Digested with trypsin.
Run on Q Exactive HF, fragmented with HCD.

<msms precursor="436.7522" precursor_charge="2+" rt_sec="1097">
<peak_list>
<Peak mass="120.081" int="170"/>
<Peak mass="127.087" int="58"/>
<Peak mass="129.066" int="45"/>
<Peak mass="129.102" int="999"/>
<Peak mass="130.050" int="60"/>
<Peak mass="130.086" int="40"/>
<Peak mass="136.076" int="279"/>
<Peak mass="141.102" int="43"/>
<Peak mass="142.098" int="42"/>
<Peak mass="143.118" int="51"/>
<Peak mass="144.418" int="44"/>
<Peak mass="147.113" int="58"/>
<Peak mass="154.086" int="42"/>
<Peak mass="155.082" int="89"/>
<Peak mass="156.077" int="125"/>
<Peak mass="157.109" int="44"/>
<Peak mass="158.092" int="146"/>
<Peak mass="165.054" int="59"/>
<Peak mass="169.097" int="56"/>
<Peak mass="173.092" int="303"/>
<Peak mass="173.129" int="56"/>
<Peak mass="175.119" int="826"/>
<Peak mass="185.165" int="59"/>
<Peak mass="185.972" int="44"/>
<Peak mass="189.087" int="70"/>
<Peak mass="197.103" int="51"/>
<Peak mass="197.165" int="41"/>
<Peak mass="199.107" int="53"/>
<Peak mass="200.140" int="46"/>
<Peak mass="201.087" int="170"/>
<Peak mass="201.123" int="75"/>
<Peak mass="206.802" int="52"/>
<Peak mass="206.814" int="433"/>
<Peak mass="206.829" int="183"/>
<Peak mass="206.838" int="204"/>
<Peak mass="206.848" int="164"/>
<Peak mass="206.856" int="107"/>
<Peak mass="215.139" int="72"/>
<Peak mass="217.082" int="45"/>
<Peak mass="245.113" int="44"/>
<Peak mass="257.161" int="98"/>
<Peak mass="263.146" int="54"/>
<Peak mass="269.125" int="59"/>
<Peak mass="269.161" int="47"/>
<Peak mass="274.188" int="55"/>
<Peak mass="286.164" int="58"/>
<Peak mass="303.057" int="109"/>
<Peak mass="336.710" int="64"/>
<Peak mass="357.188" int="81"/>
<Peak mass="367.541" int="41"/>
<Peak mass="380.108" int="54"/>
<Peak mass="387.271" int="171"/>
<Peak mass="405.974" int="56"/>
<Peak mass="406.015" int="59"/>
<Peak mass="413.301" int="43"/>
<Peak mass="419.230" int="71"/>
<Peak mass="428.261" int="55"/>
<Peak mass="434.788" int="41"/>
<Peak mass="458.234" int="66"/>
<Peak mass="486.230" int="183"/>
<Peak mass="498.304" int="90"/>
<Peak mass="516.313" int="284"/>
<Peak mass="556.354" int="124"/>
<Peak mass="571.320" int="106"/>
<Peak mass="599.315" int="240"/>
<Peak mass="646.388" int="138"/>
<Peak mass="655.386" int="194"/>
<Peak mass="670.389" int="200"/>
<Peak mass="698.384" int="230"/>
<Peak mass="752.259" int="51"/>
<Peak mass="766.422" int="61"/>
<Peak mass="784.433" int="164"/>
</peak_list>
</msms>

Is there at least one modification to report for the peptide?
No modification to report.

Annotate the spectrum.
{"y1": 175.119, "y2": 274.188, "y3": 387.271, "y4": 516.313, "y5^2": 336.710, "b2": 201.087, "b3": 357.188, "b4": 486.230, "b5": 599.315, "b6": 698.384, "y1-18": 157.109, "y1-17": 158.092, "y2-17": 257.161, "y4-18": 498.304, "y5-17": 655.386, "y6-17": 784.433, "a2": 173.092, "a4": 458.234, "a5": 571.320, "a6": 670.389}

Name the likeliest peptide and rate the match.
AEREIVR
Chance of being right: 98%

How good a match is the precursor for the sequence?
The error is +2.6 ppm relative to the theoretical m/z of 436.7511.

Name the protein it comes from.
Actin, cytoplasmic 2 (ACTG1, P63261), residues 204 to 210 (other genes whose proteins hold it: 10).

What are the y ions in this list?
y1, y2, y3, y4 and y5.

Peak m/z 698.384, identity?
m/z 698.384 = b6; the first 6 residues (AEREIV), charge 1+.